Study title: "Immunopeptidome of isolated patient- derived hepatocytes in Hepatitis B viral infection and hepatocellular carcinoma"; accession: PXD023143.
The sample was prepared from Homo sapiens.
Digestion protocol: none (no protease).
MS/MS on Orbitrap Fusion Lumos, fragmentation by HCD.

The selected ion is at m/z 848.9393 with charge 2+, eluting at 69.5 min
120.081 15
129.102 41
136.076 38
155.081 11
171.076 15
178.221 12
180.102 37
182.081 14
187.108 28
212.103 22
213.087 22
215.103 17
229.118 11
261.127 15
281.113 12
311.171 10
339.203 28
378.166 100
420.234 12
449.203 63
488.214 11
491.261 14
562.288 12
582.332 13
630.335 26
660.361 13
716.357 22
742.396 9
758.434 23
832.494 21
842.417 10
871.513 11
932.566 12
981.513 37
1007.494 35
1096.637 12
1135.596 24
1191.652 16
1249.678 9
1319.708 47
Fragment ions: y2 +DF 281.11, y6 716.36, y9 +PGH 1007.49, y10 +K 1135.60, b2 +DV 215.10, b3 +Y 378.17, b4 +A 449.20, b5 +I 562.29, b9 981.51, b9 2+ 491.26, b11 +PL 1191.65, b12 +Q 1319.71, b12 2+ 660.36, y4-H2O 488.21, a2 187.11, internal PG 155.08, internal PD 213.09, internal PLQ 339.20, internal KPGH 420.23, internal PGHPLQ 630.34, imm(F) 120.08, imm(Y) 136.08
First choice: DVYAIKPGHPLQPDF (confidence 99%)
Modified residues: none; Matched intensity: 67%; Bond coverage: 9 of 14; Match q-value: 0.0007; Source protein: Hydroxysteroid dehydrogenase-like protein 2 (HSDL2, Q6YN16); Stretches of unproven order: D1-V2, P7-H9, P10-L11, D14-F15